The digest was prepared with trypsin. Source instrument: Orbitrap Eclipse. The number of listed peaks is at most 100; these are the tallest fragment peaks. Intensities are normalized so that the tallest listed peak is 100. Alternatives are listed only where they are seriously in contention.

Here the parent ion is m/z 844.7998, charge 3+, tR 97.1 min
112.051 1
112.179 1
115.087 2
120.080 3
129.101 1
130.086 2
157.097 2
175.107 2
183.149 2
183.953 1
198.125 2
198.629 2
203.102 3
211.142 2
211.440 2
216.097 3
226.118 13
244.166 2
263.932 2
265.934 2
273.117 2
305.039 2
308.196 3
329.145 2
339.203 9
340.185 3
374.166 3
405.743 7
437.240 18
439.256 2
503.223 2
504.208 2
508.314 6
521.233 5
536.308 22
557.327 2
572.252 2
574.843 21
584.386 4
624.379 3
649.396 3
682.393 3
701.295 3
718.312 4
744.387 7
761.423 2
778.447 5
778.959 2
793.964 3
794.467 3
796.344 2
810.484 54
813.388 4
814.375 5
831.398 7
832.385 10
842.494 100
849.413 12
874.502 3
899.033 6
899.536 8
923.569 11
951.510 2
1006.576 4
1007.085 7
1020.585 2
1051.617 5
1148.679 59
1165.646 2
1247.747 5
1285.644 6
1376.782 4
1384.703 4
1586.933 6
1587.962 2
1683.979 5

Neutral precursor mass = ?
Take the m/z, subtract 1.00728, multiply what remains by 3, and you get 2531.378 Da.

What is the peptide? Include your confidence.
{"TTGNFSQLPPLEVPQLPEALRPK": "99%"}

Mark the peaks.
120.080 imm(F); 129.101 y1-H2O; 130.086 y1-NH3; 175.107 a2; 183.149 int(LP-CO); 198.125 int(PQ-CO); 203.102 b2; 211.142 int(LP); 216.097 int(SQ); 226.118 int(PQ); 244.166 y2; 273.117 int(TGN); 308.196 int(LPP); 339.203 int(QLP); 340.185 int(PLE); 374.166 b4; 405.743 y7 2+; 437.240 int(PPLE); 439.256 int(PLEV); 503.223 b5-H2O; 504.208 b5-NH3; 521.233 b5; 536.308 int(PPLEV); 574.843 y10 2+; 584.386 y5; 624.379 y11 2+; 718.312 b7-H2O; 793.964 y14 2+; 794.467 y14 2+ 13C; 810.484 y7; 831.398 b8-H2O; 832.385 b8-NH3; 842.494 y15 2+; 849.413 b8; 899.033 y16 2+; 899.536 y16 2+ 13C; 923.569 y8; 1006.576 y18 2+; 1007.085 y18 2+ 13C; 1051.617 y9; 1148.679 y10; 1165.646 y21 2+; 1247.747 y11; 1285.644 b12; 1376.782 y12; 1384.703 b13; 1586.933 y14; 1683.979 y15

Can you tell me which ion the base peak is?
The peak at m/z 842.494 comes from y15 2+, that is, the last 15 residues (PPLEVPQLPEALRPK), charge 2+.